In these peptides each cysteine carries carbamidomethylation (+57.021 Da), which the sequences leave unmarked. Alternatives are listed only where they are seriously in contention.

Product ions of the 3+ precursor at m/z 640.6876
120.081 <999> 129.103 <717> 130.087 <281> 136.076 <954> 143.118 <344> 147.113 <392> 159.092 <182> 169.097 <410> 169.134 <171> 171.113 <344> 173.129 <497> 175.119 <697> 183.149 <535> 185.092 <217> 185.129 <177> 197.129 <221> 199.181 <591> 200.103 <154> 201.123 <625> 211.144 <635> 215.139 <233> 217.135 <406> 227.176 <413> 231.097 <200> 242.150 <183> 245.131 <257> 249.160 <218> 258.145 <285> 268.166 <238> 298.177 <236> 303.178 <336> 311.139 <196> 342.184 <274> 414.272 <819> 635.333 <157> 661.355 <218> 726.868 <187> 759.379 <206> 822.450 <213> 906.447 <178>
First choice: LGISPLMLAAMN[Deamidated]GHVPAVK [55%]
Neutral mass: 1919.041 Da
Marked peaks: 129.103: y1-H2O | 130.087: y1-NH3 | 143.118: a2 | 147.113: y1 | 171.113: b2 | 414.272: y4 | 822.450: y8

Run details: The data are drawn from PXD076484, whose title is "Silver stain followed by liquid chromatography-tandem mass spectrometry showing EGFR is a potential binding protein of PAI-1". The sample comes from Homo sapiens. Sample conditions: strain: Panc-1; material: pancreatic ductal adenocarcinoma cells; treatment: pull-down with bait Flag-PAI-1; extract: anti-Flag immunoprecipitate. The peptides result from digestion with trypsin. Fragment spectra were generated by HCD and measured on Q Exactive Plus.